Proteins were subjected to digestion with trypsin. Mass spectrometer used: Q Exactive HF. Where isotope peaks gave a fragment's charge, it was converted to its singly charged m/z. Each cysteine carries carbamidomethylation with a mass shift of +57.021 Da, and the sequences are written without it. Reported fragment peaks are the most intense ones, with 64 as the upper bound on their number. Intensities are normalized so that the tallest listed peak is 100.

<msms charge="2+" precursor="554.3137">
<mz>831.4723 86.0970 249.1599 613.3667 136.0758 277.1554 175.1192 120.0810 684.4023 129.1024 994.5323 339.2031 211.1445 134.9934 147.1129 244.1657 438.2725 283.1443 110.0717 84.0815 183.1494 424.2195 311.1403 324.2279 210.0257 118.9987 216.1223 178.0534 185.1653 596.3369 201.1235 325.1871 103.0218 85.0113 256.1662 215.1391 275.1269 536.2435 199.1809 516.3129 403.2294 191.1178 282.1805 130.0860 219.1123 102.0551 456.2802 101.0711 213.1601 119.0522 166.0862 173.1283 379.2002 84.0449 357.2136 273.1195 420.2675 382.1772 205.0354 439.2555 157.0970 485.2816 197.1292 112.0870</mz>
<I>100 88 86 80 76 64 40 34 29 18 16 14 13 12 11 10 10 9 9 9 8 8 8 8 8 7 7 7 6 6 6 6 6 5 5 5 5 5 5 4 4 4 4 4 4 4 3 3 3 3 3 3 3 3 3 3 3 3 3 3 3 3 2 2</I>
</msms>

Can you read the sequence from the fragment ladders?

The precursor ion (m/z 554.3137, charge 2+) has a neutral mass of 1106.613 Da.

For the y series, read from the C-terminus and start from water plus a proton (19.018):
y1 175.1192: +156.1014 = R
y3 403.2294: +228.1102 = a gap consistent with D + L/I, or E + V, or M + P
y4 516.3129: +113.0835 = L/I
y5 613.3667: +97.0538 = P
y6 684.4023: +71.0356 = A
y7 831.4723: +147.0700 = F
y8 994.5323: +163.0600 = Y
What remains between the final y ion and the whole peptide (MH+)? 113.09 = L/I

Reading from the N-terminal end, the b series starts at a proton (1.007):
b2 277.1554: +276.1481 = a gap consistent with L/I + Y
b3 424.2195: +147.0641 = F

So far the sequence reads LYFAPL{228.1102}R, with masses in place of the unread parts. Read L as L or I.

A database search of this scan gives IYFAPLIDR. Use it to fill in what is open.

ID accounts for the 228.1102 gap (calc. 228.111).
Calculated mass 1106.612 Da; observed 1106.613 Da.

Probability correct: 0.99
Fragment annotation: 86.0970 = imm. L/I; 112.0870 = imm. R-NH3; 120.0810 = imm. F; 136.0758 = imm. Y; 175.1192 = y1; 183.1494 = internal PL-CO; 191.1178 = internal FA-CO; 211.1445 = internal PL; 219.1123 = internal FA; 249.1599 = a2; 273.1195 = y2-NH3; 277.1554 = b2; 282.1805 = internal APL; 283.1443 = internal YF-CO; 311.1403 = internal YF; 324.2279 = internal PLI; 382.1772 = internal YFA; 403.2294 = y3; 424.2195 = b3; 439.2555 = internal PLID; 516.3129 = y4; 596.3369 = y5-NH3; 613.3667 = y5; 684.4023 = y6; 831.4723 = y7; 994.5323 = y8